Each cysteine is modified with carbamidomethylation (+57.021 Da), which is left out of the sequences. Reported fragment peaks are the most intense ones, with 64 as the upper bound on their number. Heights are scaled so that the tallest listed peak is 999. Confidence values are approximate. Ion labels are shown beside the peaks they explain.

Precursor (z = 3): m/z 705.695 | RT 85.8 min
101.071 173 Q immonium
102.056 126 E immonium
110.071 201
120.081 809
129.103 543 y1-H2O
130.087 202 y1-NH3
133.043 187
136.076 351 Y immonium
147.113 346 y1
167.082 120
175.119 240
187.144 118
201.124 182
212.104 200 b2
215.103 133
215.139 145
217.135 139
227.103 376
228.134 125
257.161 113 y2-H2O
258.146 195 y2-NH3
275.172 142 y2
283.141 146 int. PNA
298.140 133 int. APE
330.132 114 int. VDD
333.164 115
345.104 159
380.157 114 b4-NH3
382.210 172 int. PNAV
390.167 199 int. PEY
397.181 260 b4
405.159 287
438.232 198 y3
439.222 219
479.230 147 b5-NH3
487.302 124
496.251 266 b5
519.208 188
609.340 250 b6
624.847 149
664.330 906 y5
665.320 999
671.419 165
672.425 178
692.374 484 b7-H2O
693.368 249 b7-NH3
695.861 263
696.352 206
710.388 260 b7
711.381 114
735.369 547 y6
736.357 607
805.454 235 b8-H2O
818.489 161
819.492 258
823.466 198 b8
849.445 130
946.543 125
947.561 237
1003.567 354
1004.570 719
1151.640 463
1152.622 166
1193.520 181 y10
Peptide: NPNAVLTLVDDN(deam)LAPEYQK
Reliability: fairly high, 90%
Competing matches: NPNAVLTLVDDNLAPEYQK isolated at M+1 - very low, 5%
Mods: deamidation on N12
Source protein: Ras GTPase-activating-like protein IQGAP2 (IQGAP2, Q13576)
Position in protein: 239-257
Protein's organism: Homo sapiens
Precursor neutral mass: 2114.063 Da
Residues whose order the peaks leave open: N1-P2, N3-A4, D10-L13, P15-E16

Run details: The material is from Homo sapiens. Sample conditions: material: liver tissue; method: LC-MS/MS, Q Exactive HF. The protein sample was treated with trypsin for digestion. Acquired with HCD fragmentation.